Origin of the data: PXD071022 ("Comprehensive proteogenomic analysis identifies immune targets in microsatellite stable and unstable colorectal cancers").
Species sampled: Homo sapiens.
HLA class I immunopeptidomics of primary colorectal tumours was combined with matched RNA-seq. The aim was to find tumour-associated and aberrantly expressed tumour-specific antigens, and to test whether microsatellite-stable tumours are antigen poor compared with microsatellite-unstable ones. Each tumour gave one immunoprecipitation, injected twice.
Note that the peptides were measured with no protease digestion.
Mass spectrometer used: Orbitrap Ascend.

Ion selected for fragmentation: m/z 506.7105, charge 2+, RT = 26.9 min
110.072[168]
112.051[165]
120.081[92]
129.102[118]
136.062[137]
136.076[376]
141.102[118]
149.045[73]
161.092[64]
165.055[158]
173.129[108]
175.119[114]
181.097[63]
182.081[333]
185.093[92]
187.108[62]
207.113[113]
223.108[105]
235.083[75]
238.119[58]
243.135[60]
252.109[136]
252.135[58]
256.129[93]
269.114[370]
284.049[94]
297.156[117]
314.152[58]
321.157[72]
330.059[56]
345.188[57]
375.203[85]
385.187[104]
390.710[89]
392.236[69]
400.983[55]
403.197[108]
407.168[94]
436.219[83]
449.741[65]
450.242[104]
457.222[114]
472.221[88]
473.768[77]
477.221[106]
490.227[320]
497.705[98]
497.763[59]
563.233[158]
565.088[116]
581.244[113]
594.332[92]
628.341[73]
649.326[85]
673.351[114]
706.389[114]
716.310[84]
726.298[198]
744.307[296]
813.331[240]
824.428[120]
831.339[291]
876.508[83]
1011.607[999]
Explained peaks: 182.081 y1+; 269.114 y2+; 252.109 b2+; 581.244 b6+; 744.307 b7+; 831.339 b8+; 235.083 b2-NH3+; 563.233 b6-H2O+; 726.298 b7-H2O+; 813.331 b8-H2O+; 407.168 b8-H2O++; 716.310 a7+; 497.705 precursor-H2O++; 110.072 imm. H; 136.076 imm. Y
Sequences that fit:
  NHGQGSYSY | 0.98
Elemental formula: C43H57N13O16
Precursor mass error: +1.8 ppm
Matched intensity: 35%
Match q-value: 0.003
From protein: Interleukin enhancer-binding factor 3 (ILF3, Q12906)